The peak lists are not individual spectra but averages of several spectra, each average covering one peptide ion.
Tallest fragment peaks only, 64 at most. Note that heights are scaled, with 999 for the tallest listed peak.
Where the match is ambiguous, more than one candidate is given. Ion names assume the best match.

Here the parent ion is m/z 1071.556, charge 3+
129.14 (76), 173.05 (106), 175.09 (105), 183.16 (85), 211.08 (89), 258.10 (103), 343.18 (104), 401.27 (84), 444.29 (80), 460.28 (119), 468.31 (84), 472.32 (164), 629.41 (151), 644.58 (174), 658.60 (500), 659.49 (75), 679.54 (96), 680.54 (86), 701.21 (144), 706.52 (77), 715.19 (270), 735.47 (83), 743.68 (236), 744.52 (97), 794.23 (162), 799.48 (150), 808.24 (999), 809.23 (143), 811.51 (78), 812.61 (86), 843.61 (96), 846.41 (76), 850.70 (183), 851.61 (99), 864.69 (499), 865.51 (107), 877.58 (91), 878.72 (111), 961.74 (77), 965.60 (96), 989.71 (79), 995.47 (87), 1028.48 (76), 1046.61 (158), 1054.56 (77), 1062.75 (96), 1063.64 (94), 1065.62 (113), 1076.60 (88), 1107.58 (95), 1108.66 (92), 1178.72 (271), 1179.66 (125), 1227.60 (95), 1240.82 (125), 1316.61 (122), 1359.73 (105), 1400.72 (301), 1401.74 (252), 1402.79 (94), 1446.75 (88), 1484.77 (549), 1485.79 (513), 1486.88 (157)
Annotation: 129.14 [a1+], 175.09 [y1+], 629.41 [y7+], 658.60 [b12++ or y14++], 706.52 [b13-H2O++], 799.48 [y17++], 808.24 [b15++], 843.61 [y9+], 961.74 [b9-H2O+], 1028.48 [b20++], 1054.56 [b21-H2O++], 1065.62 [prec-H2O+++], 1316.61 [y14+], 1484.77 [y16+], 1485.79 [y16+ iso1]
Candidate sequences:
1. RLPVVN(+0.98)PTTEAHIGEIPAGTAEDVDAAVAAAR | 0.90
Elemental formula: C138H226N40O48; Backbone bonds with an ion: 7 of 31

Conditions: Sample: Zea mays. MS2 fragmentation method: HCD. Low-resolution MS/MS; allow 0.5 m/z on fragment masses.